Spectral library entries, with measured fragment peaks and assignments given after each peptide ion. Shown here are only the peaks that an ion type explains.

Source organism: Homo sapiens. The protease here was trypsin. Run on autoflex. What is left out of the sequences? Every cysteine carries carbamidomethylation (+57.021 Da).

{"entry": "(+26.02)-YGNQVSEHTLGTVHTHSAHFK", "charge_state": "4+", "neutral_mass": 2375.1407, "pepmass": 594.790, "peakList": [[243.132,197,"y4-NH3++"],[294.183,386,"y2"],[326.146,298,"THS internal"],[361.149,341,"b3"],[414.210,337,"y7++"],[463.204,193,"HTHS internal"],[513.210,208,"b9-NH3++"],[588.276,346,"b5"],[589.307,287,"y5"],[590.287,999,"precursor-H2O++++"],[590.533,404,"precursor-NH3++++"],[596.956,175,"y16+++"],[611.301,348,"y11++"],[611.808,368,"y11++ isotope"],[629.988,167,"y17+++"],[649.303,182,"b18+++"],[667.853,154,"y12++"],[718.365,404,"y13++"],[729.691,464,"y20+++"],[786.911,374,"y14++"],[817.395,215,"b15-NH3++"],[827.408,181,"y7"]]}
Confidence: good, 85%

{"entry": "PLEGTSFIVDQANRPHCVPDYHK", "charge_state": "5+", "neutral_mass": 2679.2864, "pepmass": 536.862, "peakList": [[340.182,216,"b3"],[379.193,524,"b4-H2O"],[447.231,418,"y3"],[480.243,368,"b5-H2O"],[498.253,283,"b5"],[567.274,576,"b6-H2O"],[579.604,236,"y14+++"],[585.282,815,"b6"],[612.619,387,"y15+++"],[659.308,999,"y5"],[711.836,223,"y11++"],[714.342,520,"b7-H2O"],[732.358,291,"b7"],[745.358,810,"b20+++"],[747.353,442,"y12++"],[758.377,288,"y6"],[802.869,297,"y13-NH3++"],[811.382,443,"y13++"],[868.900,841,"y14++"],[873.437,360,"b16-NH3++"],[918.432,681,"y15++"]]}
Confidence: firm, 99%